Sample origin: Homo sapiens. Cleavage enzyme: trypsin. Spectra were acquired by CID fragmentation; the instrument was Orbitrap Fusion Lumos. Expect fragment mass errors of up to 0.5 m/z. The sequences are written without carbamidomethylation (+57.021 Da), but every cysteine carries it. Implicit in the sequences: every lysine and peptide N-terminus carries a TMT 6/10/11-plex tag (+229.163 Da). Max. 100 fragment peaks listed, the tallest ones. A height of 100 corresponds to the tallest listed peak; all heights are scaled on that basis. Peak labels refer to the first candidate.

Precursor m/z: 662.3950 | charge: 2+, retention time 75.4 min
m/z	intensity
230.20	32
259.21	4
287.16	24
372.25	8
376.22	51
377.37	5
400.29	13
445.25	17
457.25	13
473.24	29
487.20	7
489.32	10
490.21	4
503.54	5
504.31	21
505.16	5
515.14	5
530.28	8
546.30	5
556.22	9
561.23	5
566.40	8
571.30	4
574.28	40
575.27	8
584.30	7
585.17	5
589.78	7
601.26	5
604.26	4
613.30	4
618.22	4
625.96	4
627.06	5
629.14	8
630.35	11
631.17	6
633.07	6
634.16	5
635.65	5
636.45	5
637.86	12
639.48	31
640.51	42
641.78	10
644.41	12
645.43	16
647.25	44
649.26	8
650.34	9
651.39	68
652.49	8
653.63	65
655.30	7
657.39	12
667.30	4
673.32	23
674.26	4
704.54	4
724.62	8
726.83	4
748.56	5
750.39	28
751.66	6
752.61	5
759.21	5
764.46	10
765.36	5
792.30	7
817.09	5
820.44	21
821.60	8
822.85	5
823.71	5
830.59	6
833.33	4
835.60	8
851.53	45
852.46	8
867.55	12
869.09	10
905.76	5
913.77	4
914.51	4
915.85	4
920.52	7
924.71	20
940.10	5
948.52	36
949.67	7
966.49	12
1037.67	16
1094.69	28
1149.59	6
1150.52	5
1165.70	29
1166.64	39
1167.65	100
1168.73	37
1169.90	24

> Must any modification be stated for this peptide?
Modifications to report: none.

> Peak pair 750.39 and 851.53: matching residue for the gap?
Gap 101.14: threonine (T), residue mass 101.05.

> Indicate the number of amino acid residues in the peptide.
Its length is 7 residues.

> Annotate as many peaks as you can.
259.21 [a1], 287.16 [b1], 376.22 [y1], 377.37 [y1 iso1], 445.25 [a2], 473.24 [b2], 504.31 [y2], 505.16 [y2 iso1], 546.30 [a3], 556.22 [b3-H2O], 574.28 [b3], 575.27 [b3 iso1], 651.39 [y3], 652.49 [y3 iso1], 653.63 [prec-H2O²⁺], 655.30 [b4-H2O], 673.32 [b4], 674.26 [b4 iso1], 750.39 [y4], 820.44 [b5], 821.60 [b5 iso1], 851.53 [y5], 852.46 [y5 iso1], 920.52 [a6], 948.52 [b6], 949.67 [b6 iso1], 1037.67 [y6]

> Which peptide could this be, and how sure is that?
GWTVFQK (prob. 0.99)

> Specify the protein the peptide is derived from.
Fibrinogen gamma chain (FGG, P02679), residues 216 to 222.